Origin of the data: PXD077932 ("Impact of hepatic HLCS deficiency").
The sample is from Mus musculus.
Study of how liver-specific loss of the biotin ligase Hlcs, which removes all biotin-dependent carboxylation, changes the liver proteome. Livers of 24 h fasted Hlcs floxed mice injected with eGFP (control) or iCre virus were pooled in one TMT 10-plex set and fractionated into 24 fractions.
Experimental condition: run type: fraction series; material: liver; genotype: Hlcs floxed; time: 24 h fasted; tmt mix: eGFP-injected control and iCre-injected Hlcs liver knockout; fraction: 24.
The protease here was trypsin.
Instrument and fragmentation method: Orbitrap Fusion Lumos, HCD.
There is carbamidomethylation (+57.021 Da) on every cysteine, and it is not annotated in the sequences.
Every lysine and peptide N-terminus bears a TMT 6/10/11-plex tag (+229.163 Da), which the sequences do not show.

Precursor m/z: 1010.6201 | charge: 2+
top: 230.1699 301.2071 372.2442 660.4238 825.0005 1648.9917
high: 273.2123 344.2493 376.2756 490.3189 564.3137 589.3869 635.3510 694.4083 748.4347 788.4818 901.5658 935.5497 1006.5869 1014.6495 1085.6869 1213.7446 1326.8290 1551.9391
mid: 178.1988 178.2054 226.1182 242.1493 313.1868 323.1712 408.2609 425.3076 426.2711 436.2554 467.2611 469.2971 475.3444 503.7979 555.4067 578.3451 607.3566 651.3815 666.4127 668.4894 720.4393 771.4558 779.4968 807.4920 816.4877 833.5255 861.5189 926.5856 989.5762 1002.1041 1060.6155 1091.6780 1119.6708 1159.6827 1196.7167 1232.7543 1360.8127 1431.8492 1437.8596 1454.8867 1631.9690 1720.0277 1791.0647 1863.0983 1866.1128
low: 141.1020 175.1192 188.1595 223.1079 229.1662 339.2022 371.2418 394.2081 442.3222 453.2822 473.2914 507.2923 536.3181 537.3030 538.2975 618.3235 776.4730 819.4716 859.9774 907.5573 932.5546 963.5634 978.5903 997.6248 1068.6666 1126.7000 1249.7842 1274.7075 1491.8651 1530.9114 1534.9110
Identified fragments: int. PQ (226.1182) | cleaved tag (230.1699) | int. QL (242.1493) | a1 (273.2123) | b1 (301.2071) | int. LQA (313.1868) | int. PPQ (323.1712) | int. PQL (339.2022) | a2 (344.2493) | b2 (372.2442) | y1 (376.2756) | int. APPQ (394.2081) | int. LQAL (426.2711) | int. PPQL (436.2554) | int. PQLQ (467.2611) | b3 (469.2971) | y2-NH3 (473.2914) | y2 (490.3189) | int. PQLQA (538.2975) | int. PPQLQ (564.3137) | y3 (589.3869) | int. PPQLQA (635.3510) | int. PQLQAL (651.3815) | y4 (660.4238) | a5 (666.4127) | b5 (694.4083) | y5-NH3 (771.4558) | y12 2+ (776.4730) | a6 (779.4968) | y5 (788.4818) | b6 (807.4920) | y13-NH3 2+ (816.4877) | y13 2+ (825.0005) | y6 (901.5658) | a7 (907.5573) | b7 (935.5497) | a8 (978.5903) | y7-NH3 (997.6248) | p-NH3 2+ (1002.1041) | b8 (1006.5869) | y7 (1014.6495) | y8-NH3 (1068.6666) | y8 (1085.6869) | a9 (1091.6780) | b9 (1119.6708) | y9-NH3 (1196.7167) | y9 (1213.7446) | b10 (1232.7543) | y10 (1326.8290) | b11 (1360.8127) | b12 (1431.8492) | y11-NH3 (1437.8596) | y11 (1454.8867) | b13 (1530.9114) | y12-NH3 (1534.9110) | y12 (1551.9391) | y13-NH3 (1631.9690) | y13 (1648.9917) | y14 (1720.0277)
Shortlist:
1. AAPPQLQALLQAVNK	0.99
Elemental formula: C86[13C]8H160N22[15N]2O24; Theoretical neutral mass: 2019.2246 Da; Precursor mass error: +0.5 ppm; Intensity explained: 81%; Protein match: Peroxisomal membrane protein 4 (Pxmp4, Q9JJW0); Position in protein: 2-16; Protein's organism: Mus musculus; Precursor neutral mass: 2019.226 Da; Order not fixed by the main ion series: none